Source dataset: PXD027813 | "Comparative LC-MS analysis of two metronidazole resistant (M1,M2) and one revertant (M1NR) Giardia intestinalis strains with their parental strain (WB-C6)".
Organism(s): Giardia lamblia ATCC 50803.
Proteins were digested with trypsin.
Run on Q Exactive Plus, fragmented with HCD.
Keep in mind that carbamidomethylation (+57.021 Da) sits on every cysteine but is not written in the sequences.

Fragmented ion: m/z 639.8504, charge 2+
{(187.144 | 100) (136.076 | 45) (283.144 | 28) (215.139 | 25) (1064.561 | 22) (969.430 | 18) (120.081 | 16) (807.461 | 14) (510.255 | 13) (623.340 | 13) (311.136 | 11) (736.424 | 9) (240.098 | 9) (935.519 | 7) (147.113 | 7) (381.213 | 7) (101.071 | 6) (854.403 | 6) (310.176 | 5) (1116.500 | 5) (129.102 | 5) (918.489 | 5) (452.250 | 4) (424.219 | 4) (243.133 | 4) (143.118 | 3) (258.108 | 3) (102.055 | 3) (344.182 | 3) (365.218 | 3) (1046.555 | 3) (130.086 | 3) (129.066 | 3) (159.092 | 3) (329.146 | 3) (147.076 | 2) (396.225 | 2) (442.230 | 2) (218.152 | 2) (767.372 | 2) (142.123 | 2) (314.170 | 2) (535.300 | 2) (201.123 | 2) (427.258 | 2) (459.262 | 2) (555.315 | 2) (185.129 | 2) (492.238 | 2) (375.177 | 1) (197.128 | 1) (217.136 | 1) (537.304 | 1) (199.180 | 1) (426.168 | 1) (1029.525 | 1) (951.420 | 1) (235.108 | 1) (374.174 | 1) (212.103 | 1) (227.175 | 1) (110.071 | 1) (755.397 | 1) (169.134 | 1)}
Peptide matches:
1. TIEQALIEAYK (prob. 50%)
2. TIEQAIIEAYK (prob. 50%)
Neutral mass: 1277.686 Da
Explained peaks, taking the likeliest candidate: imm Q 101.071 | imm E 102.055 | y1-H2O 129.102 | y1-NH3 130.086 | imm Y 136.076 | y1 147.113 | internal-AL 185.129 | a2 187.144 | b2-H2O 197.128 | internal-LI-CO 199.180 | b2 215.139 | internal-LI 227.175 | internal-AY 235.108 | internal-EQ-H2O 240.098 | internal-IE 243.133 | internal-EQ 258.108 | y2 310.176 | internal-EQA-H2O 311.136 | internal-IEA 314.170 | internal-EQA 329.146 | b3 344.182 | y3 381.213 | internal-ALIE 427.258 | internal-IEQA 442.230 | y8-H2O^2 459.262 | y4 510.255 | y5 623.340 | y6 736.424 | y7 807.461 | y8-NH3 918.489 | y8 935.519 | y9-H2O 1046.555 | y9 1064.561